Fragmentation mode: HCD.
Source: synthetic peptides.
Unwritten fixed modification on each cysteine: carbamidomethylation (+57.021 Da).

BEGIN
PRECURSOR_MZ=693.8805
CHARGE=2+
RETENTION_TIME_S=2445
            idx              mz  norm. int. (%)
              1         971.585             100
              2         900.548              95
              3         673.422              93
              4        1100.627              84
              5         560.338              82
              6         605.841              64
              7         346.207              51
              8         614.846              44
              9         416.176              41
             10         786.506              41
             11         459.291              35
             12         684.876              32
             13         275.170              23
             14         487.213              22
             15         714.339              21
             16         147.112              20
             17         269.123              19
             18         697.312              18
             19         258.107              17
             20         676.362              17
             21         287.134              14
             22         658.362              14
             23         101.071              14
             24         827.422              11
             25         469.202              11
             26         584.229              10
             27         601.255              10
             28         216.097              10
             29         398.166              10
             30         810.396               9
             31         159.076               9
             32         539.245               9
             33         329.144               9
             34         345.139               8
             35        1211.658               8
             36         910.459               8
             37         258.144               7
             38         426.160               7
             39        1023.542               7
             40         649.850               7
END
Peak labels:
immonium Q: 101.071
y1: 147.112
b2: 159.076
int SQ: 216.097
int QE: 258.107
y2-NH3: 258.144
b3-H2O: 269.123
y2: 275.170
b3: 287.134
int QEA: 329.144
int SQE: 345.139
y3: 346.207
b4-H2O: 398.166
b4: 416.176
y4: 459.291
b5-H2O: 469.202
b5: 487.213
y5: 560.338
b6-NH3: 584.229
b6: 601.255
y11-H2O^2: 605.841
y11^2: 614.846
y12-NH3^2: 649.850
y12^2: 658.362
y6: 673.422
prec-H2O^2: 684.876
b7-NH3: 697.312
b7: 714.339
y7: 786.506
b8-NH3: 810.396
b8: 827.422
y8: 900.548
b9-H2O: 910.459
y9: 971.585
b10-H2O: 1023.542
y10: 1100.627
y11-NH3: 1211.658
Rank 1: ASQEANLLTLAQK, probability 99%
Chemical formula: C59H103N17O21 | Calculated mass: 1385.7514 Da | Matched intensity: 97% | Bonds covered: 12 of 12